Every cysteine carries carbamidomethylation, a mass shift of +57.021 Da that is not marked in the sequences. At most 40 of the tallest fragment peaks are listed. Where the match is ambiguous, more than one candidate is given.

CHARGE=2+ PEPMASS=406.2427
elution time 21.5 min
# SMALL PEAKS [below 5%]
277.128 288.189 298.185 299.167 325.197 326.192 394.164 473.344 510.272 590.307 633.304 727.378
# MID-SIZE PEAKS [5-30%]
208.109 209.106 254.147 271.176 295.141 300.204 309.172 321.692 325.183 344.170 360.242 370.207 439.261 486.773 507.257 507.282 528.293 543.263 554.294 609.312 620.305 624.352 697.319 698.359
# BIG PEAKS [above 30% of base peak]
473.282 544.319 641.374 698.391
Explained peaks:
ion	m/z
y4	473.282
y5 +A	544.319
y6 +P	641.374
y7 +G	698.391
y2-NH3	271.176
y6-NH3	624.352
b6-NH3	507.257
int. ANAL	370.207
Candidates:
#1 LGPANALR (prob. 99%)
Molecular formula: C35H62N12O10 | Calculated monoisotopic mass: 810.4712 Da | Mass error: -0.4 ppm | Cleavages seen: 4 of 7 | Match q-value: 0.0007 | Source protein: 3-methylmercaptopropionyl-CoA dehydrogenase (CCNA_03504, A0A0H3CCF5) | Residues the ladder does not order: N5-R8

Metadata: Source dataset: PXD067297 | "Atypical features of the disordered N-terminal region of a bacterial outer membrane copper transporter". Source organism: Caulobacter vibrioides NA1000. Sample conditions: strain: NA1000; medium: PYE. Enzymatic digestion was performed using trypsin. Run on timsTOF Pro.